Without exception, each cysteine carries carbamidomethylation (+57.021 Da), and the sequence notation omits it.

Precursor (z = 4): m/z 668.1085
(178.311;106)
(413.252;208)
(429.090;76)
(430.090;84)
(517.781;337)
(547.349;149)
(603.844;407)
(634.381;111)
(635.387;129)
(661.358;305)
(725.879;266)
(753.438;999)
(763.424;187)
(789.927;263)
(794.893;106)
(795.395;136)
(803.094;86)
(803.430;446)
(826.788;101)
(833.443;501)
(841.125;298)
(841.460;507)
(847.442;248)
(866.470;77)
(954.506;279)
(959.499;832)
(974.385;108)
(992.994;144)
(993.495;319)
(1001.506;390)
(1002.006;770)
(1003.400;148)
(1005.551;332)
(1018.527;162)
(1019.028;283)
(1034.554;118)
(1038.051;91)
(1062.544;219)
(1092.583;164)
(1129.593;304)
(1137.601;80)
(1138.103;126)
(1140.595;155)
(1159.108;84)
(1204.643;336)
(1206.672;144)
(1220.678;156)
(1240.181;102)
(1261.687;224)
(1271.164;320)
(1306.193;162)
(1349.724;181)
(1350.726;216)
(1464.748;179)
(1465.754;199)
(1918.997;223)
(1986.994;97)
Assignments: 1137.60 y(19) 2+; 547.35 z(4); 634.38 z(5) +S; 763.42 z(6) +E; 1005.55 z(8) +LE; 1092.58 z(9) +S; 1220.68 z(10) +K; 1349.72 z(11) +E; 1464.75 z(12) +D; 959.50 z(16) 2+; 1129.59 z(19) 2+ +SPR; 847.44 z(22) 3+ +QPG; 413.25 c(4); 753.44 c(7) +SPR; 1206.67 c(11); 603.84 c(11) 2+; 661.36 c(12) 2+ +D; 725.88 c(13) 2+ +E; 789.93 c(14) 2+ +K; 833.44 c(15) 2+ +S; 954.51 c(17) 2+ +LE; 1019.03 c(18) 2+ +E; 1062.54 c(19) 2+ +S; 1140.60 c(20) 2+ +R; 1204.64 c(21) 2+ +K; 803.43 c(21) 3+; 841.13 c(22) 3+ +I; 635.39 z(5)+H; 1350.73 z(11)+H; 1465.75 z(12)+H; 1919.00 z(16)+H; 1001.51 b(18)-H2O 2+; 1002.01 b(18)-NH3 2+; 841.46 c(22) 3+ M+1; 1138.10 y(19) 2+ M+1
Sequence: LQPGSPRKPPMDEKSLEESRKIF
Confidence: 99%
Modified residues: none
Elemental formula: C117H193N33O36S
Theoretical neutral mass: 2668.4007 Da
Mass error: +1.6 ppm
Backbone bonds with an ion: 14 of 22
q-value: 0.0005
From protein: Glutathione S-transferase A2 (GSTA2, P09210)
Organism: Homo sapiens
Order taken from the database: Q2-G4, S5-R7, K8-M11, L16-E17

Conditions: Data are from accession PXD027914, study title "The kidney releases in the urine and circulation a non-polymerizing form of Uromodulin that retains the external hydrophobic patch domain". Species sampled: Homo sapiens. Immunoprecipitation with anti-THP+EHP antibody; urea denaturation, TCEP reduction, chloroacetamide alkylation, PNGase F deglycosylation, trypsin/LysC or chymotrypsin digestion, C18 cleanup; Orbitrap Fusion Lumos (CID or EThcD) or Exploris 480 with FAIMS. Protein cleavage by chymotrypsin. Fragmentation technique: EThcD.